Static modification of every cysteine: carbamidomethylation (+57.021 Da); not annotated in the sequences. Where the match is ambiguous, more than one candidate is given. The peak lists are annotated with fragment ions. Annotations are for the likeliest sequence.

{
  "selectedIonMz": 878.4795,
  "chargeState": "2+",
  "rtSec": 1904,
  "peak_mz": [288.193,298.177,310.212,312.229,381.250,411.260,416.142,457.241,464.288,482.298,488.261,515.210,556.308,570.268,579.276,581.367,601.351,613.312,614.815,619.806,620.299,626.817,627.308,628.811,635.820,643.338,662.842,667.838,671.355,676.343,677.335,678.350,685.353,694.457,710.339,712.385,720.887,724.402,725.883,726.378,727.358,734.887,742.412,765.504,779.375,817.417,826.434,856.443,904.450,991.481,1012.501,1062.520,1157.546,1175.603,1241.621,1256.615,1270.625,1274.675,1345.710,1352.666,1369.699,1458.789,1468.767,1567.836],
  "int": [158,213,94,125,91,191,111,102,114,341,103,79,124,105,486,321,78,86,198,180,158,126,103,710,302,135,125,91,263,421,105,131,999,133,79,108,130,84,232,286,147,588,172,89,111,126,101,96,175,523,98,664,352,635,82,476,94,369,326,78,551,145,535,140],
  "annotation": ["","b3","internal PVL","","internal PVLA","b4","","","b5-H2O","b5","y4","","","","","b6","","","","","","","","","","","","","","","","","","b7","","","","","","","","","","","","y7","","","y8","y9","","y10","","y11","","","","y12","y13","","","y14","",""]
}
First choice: TPVLAVLASSSEIANQR (0.99)
Modified residues: none
Formula: C75H130N22O26
Monoisotopic mass: 1754.9527 Da
Neutral mass: 1754.944 Da
Residues the ladder does not order: T1-V3, S11-I13, A14-R17
Further peaks fit a co-eluting peptide: VKEAQSVNEGDVLVVLG, 2+, precursor 878.48. Ions: y3 288.193, b5 556.308, b6 643.338, b7 742.412, b11 1157.546, b12 1256.615, b13 1369.699, b14 1468.767, b15 1567.836

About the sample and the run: The proteins underwent trypsin digestion. Tandem mass spectra were obtained on Orbitrap Exploris 480 by means of HCD fragmentation.